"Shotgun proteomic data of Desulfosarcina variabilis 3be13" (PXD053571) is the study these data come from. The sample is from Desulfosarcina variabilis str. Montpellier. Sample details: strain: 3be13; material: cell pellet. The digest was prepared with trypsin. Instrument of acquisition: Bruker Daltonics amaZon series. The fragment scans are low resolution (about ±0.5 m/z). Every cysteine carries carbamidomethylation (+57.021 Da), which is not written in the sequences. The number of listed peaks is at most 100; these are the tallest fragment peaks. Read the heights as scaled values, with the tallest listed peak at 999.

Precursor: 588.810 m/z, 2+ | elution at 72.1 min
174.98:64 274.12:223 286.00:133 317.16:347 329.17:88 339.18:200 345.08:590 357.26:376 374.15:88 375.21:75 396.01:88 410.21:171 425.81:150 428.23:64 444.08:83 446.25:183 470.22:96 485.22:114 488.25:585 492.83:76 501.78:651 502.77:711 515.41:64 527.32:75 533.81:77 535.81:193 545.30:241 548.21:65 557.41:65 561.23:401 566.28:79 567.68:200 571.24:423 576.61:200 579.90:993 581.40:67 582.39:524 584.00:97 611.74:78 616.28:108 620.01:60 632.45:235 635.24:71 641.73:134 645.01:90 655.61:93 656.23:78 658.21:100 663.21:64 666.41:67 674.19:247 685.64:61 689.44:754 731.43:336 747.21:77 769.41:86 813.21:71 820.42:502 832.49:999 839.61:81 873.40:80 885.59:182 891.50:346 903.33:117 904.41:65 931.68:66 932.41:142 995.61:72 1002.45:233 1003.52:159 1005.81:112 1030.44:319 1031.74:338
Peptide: TALAMGADTAVR (confidence 99%)
Chemical formula: C48H85N15O17S; Monoisotopic mass: 1175.5969 Da; Cleavages seen: 10 of 11; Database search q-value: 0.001; Order not fixed by the main ion series: T1-A2
Annotated peaks: 174.98: y1; 274.12: y2; 446.25: y4; 561.23: y5; 632.45: y6; 317.16: y6^2; 689.44: y7; 820.42: y8; 891.50: y9; 502.77: y10^2; 286.00: b3; 357.26: b4; 488.25: b5; 545.30: b6; 616.28: b7; 731.43: b8; 832.49: b9; 903.33: b10; 1002.45: b11; 428.23: y4-H2O; 873.40: y9-H2O; 339.18: b4-H2O; 470.22: b5-H2O; 527.32: b6-H2O; 329.17: a4; 345.08: y3 or y7^2; 579.90: precursor-H2O^2; 904.41: b10 13C; 1003.52: b11 13C